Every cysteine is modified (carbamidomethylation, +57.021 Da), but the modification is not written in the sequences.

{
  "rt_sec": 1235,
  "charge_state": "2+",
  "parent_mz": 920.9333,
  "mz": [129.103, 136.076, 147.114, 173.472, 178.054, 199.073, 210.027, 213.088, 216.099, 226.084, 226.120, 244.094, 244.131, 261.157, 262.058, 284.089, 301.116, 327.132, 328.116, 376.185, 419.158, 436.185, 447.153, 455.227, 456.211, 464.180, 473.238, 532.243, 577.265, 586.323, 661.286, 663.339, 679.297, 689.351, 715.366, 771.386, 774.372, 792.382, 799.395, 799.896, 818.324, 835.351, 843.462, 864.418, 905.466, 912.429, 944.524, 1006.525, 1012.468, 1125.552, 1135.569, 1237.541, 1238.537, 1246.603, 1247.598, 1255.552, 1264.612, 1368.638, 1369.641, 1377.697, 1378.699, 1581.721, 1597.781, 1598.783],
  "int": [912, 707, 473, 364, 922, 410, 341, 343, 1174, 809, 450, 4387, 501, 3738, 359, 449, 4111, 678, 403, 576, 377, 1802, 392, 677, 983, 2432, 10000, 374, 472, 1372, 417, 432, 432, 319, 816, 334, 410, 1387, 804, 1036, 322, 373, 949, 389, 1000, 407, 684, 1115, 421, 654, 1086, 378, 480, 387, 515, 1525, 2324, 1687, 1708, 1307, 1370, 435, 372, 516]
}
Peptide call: NEGYIEEYKEIPDNK
Estimated confidence: very strong, 99%
Modified residues: none | Formula: C81H121N19O30 | Theoretical neutral mass: 1839.8527 Da | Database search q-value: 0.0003 | Species: Kuenenia stuttgartiensis | Neutral mass: 1839.852 Da
Explained peaks:
  129.103 y1-H2O
  136.076 imm Y
  147.114 y1
  213.088 int. PD
  216.099 a2
  226.084 b2-H2O
  244.094 b2
  244.131 y2-NH3
  261.157 y2
  284.089 b3-NH3
  301.116 b3
  327.132 int. PDN
  376.185 y3
  436.185 a4
  447.153 b4-NH3
  455.227 y4-H2O
  456.211 y4-NH3
  464.180 b4
  473.238 y4
  577.265 b5
  586.323 y5
  689.351 y11++
  715.366 y6
  799.395 y13++
  799.896 y13++ M+1
  818.324 b7-NH3
  835.351 b7
  843.462 y7
  912.429 prec-NH3++
  1006.525 y8
  1135.569 y9
  1237.541 b10-H2O
  1238.537 b10-NH3
  1246.603 y10-H2O
  1247.598 y10-H2O M+1
  1255.552 b10
  1264.612 y10
  1368.638 b11
  1369.641 b11 M+1
  1377.697 y11
  1378.699 y11 M+1
  1597.781 y13
  1598.783 y13 M+1

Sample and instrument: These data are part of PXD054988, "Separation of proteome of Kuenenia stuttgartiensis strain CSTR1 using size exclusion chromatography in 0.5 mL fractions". Sampled organism(s): Candidatus Kuenenia stuttgartensis. Recorded for this sample: run type: fraction series; strain: CSTR1; material: cell extract; extract: size exclusion fraction F3 (0.5 mL); fraction: F3. Protease for the digest: trypsin. Fragmentation: HCD; instrument: Orbitrap Fusion.